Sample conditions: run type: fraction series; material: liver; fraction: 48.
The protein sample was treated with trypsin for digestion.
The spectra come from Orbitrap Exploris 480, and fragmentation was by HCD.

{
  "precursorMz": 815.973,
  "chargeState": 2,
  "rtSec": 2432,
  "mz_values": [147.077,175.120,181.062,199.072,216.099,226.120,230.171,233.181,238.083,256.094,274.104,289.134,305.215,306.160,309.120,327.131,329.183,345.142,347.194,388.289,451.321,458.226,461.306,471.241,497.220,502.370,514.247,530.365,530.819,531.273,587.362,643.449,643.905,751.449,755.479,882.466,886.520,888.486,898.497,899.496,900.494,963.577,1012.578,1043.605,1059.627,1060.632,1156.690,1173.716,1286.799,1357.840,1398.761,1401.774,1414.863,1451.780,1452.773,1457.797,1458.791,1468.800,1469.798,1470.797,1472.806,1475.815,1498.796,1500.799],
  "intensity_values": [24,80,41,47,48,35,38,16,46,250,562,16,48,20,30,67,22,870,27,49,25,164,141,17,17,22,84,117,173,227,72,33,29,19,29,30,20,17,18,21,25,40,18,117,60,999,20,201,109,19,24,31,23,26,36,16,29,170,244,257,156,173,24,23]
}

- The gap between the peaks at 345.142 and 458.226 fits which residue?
  The two peaks differ by 113.084; this matches leucine or isoleucine (L/I), residue mass 113.084.

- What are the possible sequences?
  {"[Acetyl]-SSGALLPK[TMTpro]PQMR": "near certain"}

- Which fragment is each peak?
  y_1 at 175.120; y_2 at 306.160; y_4 at 531.273; y_5 at 963.577; y_6 at 1060.632; y_6++ at 530.819; y_7 at 1173.716; y_7++ at 587.362; y_8 at 1286.799; y_8++ at 643.905; y_9 at 1357.840; y_10 at 1414.863; y_11++ at 751.449; b_3 at 274.104; b_4 at 345.142; b_5 at 458.226; y_2-NH3 at 289.134; y_4-NH3 at 514.247; y_6-NH3 at 1043.605; y_7-NH3 at 1156.690; b_2-H2O at 199.072; b_3-H2O at 256.094; b_4-H2O at 327.131; SGA internal at 216.099; PQ internal at 226.120; SGAL internal at 329.183; PK[TMTpro]-CO internal at 502.370; PK[TMTpro] internal at 530.365; LPK[TMTpro] internal at 643.449; PK[TMTpro]PQ internal at 755.479; PK[TMTpro]PQM internal at 886.520; whole tag at 305.215

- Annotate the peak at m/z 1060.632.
  What appears at m/z 1060.632 is y_6, namely the last 6 residues (PKPQMR), charge 1+.

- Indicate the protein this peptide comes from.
  Cytochrome c oxidase subunit 6C (Cox6c, Q9CPQ1), residues 2 to 13.

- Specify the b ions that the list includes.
  b3, b4 and b5.

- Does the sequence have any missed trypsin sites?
  No, none.